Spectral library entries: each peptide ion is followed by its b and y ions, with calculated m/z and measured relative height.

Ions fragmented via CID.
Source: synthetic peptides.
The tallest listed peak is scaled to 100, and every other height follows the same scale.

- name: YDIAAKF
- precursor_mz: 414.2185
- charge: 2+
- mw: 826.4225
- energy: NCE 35
M/Z | height | label
166.086 | 49 | y1
275.173 | 3 | y5++
279.098 | 75 | b2
294.181 | 13 | y2
331.679 | 17 | b6++
332.687 | 2 | y6++
365.218 | 27 | y3
392.182 | 41 | b3
436.255 | 61 | y4
463.219 | 10 | b4
534.256 | 20 | b5
549.340 | 100 | y5
662.351 | 51 | b6
664.366 | 12 | y6

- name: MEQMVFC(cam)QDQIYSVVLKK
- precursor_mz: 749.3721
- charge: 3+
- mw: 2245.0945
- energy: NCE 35
M/Z | height | label
244.184 | 1 | y4++
261.090 | 9 | b2
389.149 | 14 | b3
475.308 | 1 | y8++
487.360 | 3 | y4
520.189 | 7 | b4
539.337 | 2 | y9++
586.429 | 2 | y5
596.850 | 3 | y10++
619.258 | 15 | b5
660.880 | 5 | y11++
673.461 | 3 | y6
740.895 | 21 | y12++
766.326 | 3 | b6
814.429 | 100 | y13++
836.524 | 4 | y7
863.963 | 46 | y14++
926.357 | 2 | b7
993.513 | 63 | y16++
1050.502 | 2 | b17++
1058.034 | 19 | y17++
1077.667 | 1 | y9

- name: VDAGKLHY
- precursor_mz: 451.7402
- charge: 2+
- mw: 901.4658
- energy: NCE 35
M/Z | height | label
182.081 | 18 | y1
215.103 | 34 | b2
280.663 | 5 | y4++
286.140 | 5 | b3
309.174 | 2 | y5++
319.140 | 8 | y2
343.161 | 2 | b4
344.692 | 100 | y6++
361.203 | 22 | b7++
402.206 | 58 | y7++
432.224 | 8 | y3
471.256 | 2 | b5
560.319 | 5 | y4
584.340 | 3 | b6
617.341 | 23 | y5
688.378 | 54 | y6
721.399 | 19 | b7
803.405 | 18 | y7

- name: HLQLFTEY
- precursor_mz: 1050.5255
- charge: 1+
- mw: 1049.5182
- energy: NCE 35
M/Z | height | label
379.209 | 10 | b3
492.293 | 27 | b4
559.240 | 3 | y4
639.361 | 56 | b5
672.324 | 1 | y5
740.409 | 28 | b6
800.383 | 12 | y6
869.452 | 100 | b7
913.467 | 2 | y7

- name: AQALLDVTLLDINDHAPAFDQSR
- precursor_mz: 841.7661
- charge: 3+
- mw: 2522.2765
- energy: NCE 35
M/Z | height | label
271.140 | 5 | b3
384.224 | 5 | b4
497.308 | 5 | b5
572.263 | 1 | y10++
612.335 | 3 | b6
629.284 | 4 | y11++
685.826 | 7 | y12++
711.404 | 6 | b7
743.339 | 28 | y13++
799.882 | 27 | y14++
812.451 | 6 | b8
820.395 | 5 | y7
856.424 | 15 | y15++
891.432 | 1 | y8
906.947 | 43 | y16++
925.535 | 5 | b9
936.497 | 1 | b18++
956.482 | 17 | y17++
1013.995 | 73 | y18++
1038.619 | 4 | b10
1070.537 | 74 | y19++
1127.079 | 41 | y20++
1153.646 | 3 | b11
1162.598 | 100 | y21++

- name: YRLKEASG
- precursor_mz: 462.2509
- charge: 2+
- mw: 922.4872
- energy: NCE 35
M/Z | height | label
163.071 | 35 | y2
234.108 | 9 | y3
281.179 | 5 | b4++
302.669 | 3 | y6++
320.172 | 35 | b2
345.700 | 19 | b5++
363.151 | 10 | y4
380.719 | 20 | y7++
381.219 | 100 | b6++
424.735 | 73 | b7++
433.256 | 35 | b3
491.246 | 8 | y5
561.351 | 77 | b4
604.330 | 24 | y6
690.393 | 47 | b5
760.431 | 5 | y7
761.430 | 61 | b6

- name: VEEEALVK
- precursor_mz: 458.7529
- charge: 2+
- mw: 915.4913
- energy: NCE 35
M/Z | height | label
147.113 | 2 | y1
229.118 | 36 | b2
246.181 | 3 | y2
358.161 | 3 | b3
359.265 | 2 | y3
430.302 | 3 | y4
487.203 | 1 | b4
559.345 | 9 | y5
671.325 | 3 | b6
688.388 | 100 | y6
770.393 | 5 | b7
817.430 | 14 | y7

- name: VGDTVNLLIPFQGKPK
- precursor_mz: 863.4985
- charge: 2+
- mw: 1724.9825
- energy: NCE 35
M/Z | height | label
373.172 | 2 | b4
429.282 | 2 | y4
472.240 | 2 | b5
557.341 | 2 | y5
570.861 | 6 | y10++
586.283 | 2 | b6
627.882 | 2 | y11++
677.416 | 2 | y12++
699.367 | 5 | b7
704.409 | 2 | y6
727.940 | 12 | y13++
785.454 | 4 | y14++
790.446 | 3 | b15++
801.462 | 100 | y7
812.451 | 12 | b8
813.964 | 4 | y15++
914.546 | 33 | y8
925.535 | 18 | b9
1027.630 | 31 | y9
1140.714 | 10 | y10
1169.656 | 2 | b11
1254.757 | 19 | y11
1297.715 | 1 | b12
1353.825 | 2 | y12
1354.737 | 1 | b13
1482.832 | 3 | b14

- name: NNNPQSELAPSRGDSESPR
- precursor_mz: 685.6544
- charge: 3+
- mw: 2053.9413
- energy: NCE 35
M/Z | height | label
229.093 | 7 | b2
343.136 | 4 | b3
544.260 | 30 | y10++
575.278 | 3 | y5
579.779 | 23 | y11++
636.321 | 10 | y12++
700.842 | 3 | y13++
744.358 | 6 | y14++
808.387 | 3 | y15++
848.880 | 2 | b16++
856.914 | 100 | y16++
897.406 | 2 | b8
913.935 | 36 | y17++
968.443 | 5 | b9